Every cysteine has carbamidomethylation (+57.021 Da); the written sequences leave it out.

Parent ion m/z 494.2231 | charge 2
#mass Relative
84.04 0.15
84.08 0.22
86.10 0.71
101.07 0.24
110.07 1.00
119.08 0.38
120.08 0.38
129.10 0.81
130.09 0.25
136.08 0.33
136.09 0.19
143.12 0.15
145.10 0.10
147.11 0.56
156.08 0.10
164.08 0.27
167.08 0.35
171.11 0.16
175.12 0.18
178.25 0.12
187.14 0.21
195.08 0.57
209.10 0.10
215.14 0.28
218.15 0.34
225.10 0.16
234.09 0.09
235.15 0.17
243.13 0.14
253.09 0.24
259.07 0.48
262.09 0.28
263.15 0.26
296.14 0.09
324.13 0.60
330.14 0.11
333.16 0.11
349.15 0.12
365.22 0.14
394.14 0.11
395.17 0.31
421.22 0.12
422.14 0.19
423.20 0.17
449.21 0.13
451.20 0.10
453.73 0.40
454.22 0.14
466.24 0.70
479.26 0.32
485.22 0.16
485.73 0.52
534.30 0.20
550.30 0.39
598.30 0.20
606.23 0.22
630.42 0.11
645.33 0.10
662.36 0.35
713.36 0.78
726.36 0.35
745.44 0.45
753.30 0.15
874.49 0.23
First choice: TCQLYM[Oxidation]R, tentative
Fragment matches: Q-NH3 immonium at 84.04, L/I immonium at 86.10, Q immonium at 101.07, Y immonium at 136.08, y1+ at 175.12, a2+ at 234.09, b2+ at 262.09, y3-CH4SO+ at 421.22, y3+ at 485.22, y4-CH4SO+ at 534.30, y4+ at 598.30, y5-CH4SO+ at 662.36, y5+ at 726.36

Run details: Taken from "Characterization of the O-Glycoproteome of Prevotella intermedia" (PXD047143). This sample is of Prevotella intermedia ATCC 25611 = DSM 20706 origin. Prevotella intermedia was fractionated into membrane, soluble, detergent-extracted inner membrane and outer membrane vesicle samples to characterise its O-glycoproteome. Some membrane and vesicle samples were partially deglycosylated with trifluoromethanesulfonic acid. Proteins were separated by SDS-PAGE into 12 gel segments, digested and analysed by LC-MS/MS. The sample: strain: ATCC 25611. The protease used was trypsin. The spectra were recorded on Orbitrap Fusion Lumos.